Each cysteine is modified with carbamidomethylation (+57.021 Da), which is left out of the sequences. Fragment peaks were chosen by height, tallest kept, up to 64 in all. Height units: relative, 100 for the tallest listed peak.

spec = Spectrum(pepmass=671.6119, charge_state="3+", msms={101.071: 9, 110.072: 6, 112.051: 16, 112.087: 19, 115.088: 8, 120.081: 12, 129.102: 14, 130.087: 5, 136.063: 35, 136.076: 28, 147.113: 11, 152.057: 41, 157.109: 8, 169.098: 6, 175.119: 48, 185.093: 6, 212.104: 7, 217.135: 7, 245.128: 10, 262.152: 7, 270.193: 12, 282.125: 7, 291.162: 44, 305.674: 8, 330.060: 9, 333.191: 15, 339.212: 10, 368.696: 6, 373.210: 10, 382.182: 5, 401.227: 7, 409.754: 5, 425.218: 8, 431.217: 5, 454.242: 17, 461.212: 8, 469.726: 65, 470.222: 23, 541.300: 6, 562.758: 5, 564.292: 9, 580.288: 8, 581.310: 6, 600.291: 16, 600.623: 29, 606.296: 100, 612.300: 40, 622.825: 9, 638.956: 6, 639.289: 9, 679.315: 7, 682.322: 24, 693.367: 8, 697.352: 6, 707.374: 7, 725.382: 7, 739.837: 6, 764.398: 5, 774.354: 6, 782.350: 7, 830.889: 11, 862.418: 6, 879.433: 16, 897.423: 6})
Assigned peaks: 175.119 [y1], 581.310 [y4], 291.162 [y4^2+], 469.726 [y7^2+], 562.758 [y9^2+], 270.193 [b2], 157.109 [y1-H2O], 401.227 [y3-NH3], 564.292 [y4-NH3], 679.315 [y5-NH3], 461.212 [y7-NH3^2+], 682.322 [y12-H3PO4^2+], 739.837 [y13-H3PO4^2+], 339.212 [b3-H3PO4], 454.242 [b4-H3PO4], 638.956 [parent-H3PO4^3+], 101.071 [imm(Q)], 112.087 [imm(R-NH3)], 136.076 [imm(Y)], 639.289 [parent-H3PO4^3+ isotope]
Ranked matches:
1) RLS(ph)DGS(ph)IADNQDYSRR	strong
Modifications: phosphorylation on S3 and phosphorylation on S6
Chemical formula: C74H123N27O35P2
Bonds covered: 5 of 15
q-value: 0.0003
Observed mass: 2011.814 Da

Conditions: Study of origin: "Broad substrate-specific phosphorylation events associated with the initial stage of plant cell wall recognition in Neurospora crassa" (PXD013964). Sample origin: Neurospora crassa. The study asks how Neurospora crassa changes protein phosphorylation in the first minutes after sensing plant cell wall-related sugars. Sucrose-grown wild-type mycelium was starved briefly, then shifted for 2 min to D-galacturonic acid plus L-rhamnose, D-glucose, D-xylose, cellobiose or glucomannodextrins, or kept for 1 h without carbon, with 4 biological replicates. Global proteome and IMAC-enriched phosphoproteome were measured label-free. The sample: strain: FGSC 2489; genotype: wild type; medium: Vogel's salts, pre-grown on 2% sucrose; treatment: cellobiose; dose: 0.5%; time: 2 minute; extract: IMAC phosphopeptide enrichment. The protease used was trypsin. Instrument of acquisition: Q Exactive.